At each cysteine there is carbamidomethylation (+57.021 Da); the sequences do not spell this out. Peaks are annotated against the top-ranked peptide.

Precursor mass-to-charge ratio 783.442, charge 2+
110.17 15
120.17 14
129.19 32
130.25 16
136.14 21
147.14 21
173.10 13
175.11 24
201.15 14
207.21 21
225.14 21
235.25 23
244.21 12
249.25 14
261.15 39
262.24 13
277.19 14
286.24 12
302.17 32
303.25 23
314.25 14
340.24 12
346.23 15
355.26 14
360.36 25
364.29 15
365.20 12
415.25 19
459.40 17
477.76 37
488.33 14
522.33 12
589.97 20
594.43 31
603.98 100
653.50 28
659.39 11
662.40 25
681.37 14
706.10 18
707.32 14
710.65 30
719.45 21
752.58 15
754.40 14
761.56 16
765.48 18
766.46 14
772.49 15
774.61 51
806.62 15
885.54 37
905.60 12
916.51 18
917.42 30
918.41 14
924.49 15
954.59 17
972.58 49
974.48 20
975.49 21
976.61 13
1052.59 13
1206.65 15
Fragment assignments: -
Sequence: unknown
Precursor neutral mass: 1564.869 Da

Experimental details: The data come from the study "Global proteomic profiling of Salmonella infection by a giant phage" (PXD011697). Sample details: organism: Salmonella enterica serovar Typhimurium; material: cells; medium: M9CA medium with glucose. The digest was prepared with trypsin. Run on Orbitrap Fusion Lumos. Expect fragment mass errors of up to 0.5 m/z.